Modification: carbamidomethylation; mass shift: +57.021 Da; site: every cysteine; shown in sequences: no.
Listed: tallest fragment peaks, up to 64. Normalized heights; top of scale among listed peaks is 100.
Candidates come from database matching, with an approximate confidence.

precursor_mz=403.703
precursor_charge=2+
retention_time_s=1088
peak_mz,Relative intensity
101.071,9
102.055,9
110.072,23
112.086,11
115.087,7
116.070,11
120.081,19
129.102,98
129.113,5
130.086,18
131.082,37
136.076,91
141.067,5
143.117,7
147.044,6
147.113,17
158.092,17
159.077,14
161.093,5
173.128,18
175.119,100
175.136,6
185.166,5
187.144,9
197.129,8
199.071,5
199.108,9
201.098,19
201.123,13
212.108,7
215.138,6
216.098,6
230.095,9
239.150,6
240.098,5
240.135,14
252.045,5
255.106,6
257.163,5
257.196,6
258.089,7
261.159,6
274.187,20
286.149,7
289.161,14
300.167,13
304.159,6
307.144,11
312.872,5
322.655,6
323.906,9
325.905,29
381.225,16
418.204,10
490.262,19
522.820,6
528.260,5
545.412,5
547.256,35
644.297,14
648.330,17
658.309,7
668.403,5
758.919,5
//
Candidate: SATGSEVR (prob. 95%)
Mods: none | Formula: C31H55N11O14 | Calculated monoisotopic mass: 805.3930 Da | Neutral mass: 805.391 Da | Stretches of unproven order: S1-A2, T3-G4, S5-E6
Marked peaks:
102.055: imm E
112.086: imm R-NH3
129.113: imm R
131.082: a2
141.067: b2-H2O
158.092: y1-NH3
159.077: b2
175.119: y1
257.163: y2-NH3
274.187: y2
490.262: y4
648.330: y6

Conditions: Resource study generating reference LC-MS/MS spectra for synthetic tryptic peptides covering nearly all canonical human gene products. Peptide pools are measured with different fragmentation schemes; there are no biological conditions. Conditions of this sample: run type: standard. Fragmentation | HCD. The peptides are synthetic standards.